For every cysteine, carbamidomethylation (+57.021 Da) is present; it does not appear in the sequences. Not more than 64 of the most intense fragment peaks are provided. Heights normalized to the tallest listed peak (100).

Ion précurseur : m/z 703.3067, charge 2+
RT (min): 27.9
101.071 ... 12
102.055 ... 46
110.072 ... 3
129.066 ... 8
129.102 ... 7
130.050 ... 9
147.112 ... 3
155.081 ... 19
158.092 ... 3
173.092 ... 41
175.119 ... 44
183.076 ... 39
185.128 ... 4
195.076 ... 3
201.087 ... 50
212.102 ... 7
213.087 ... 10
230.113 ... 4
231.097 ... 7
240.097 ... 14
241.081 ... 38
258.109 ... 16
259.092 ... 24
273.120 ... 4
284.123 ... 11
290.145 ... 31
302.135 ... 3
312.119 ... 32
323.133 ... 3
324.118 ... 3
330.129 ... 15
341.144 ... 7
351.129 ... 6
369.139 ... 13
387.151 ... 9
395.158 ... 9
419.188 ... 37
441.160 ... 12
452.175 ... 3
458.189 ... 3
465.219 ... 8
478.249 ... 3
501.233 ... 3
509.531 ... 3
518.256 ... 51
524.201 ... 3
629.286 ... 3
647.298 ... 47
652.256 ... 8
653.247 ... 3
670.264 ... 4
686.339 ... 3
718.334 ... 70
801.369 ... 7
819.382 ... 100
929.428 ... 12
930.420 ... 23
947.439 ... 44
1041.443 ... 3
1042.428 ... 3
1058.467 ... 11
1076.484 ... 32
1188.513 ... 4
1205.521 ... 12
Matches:
- EAEEQTAEVEDR - 99%
PTMs: none
Theoretical neutral mass: 1404.6005 Da
Error: -1.2 ppm
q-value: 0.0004
Taxon: Chlorella vulgaris
Precursor neutral mass: 1404.599 Da
Ion assignments: 819.38: y(7); 718.33: y(6); 518.26: y(4); 201.09: b(2); 647.30: y(5); 102.06: a(1); 175.12: y(1); 947.44: y(8); 173.09: a(2); 183.08: b(2)-H2O; 241.08: EE-H2O internal; 419.19: y(3); 1076.48: y(9); 312.12: b(3)-H2O; 290.15: y(2); 259.09: EE internal; 930.42: y(8)-NH3; 258.11: EQ internal; 330.13: b(3); 240.10: EQ-H2O internal; 369.14: EEQ-H2O internal; 441.16: b(4)-H2O; 1205.52: y(10); 929.43: y(8)-H2O; 101.07: Imm-Q; 1058.47: y(9)-H2O; 387.15: EEQ internal; 465.22: y(8)-H2O(2+); 231.10: EE-CO internal; 801.37: y(7)-H2O; 212.10: QT-H2O internal; 230.11: QT internal; 670.26: b(6)-H2O; 273.12: y(2)-NH3; 629.29: y(5)-H2O; 458.19: AEEQ internal; 158.09: y(1)-NH3; 302.14: a(3); 501.23: y(4)-NH3

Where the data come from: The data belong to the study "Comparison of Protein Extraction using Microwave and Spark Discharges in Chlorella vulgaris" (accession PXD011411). Sample origin: Chlorella vulgaris. The sample was digested using trypsin. Measured on Q Exactive (HCD).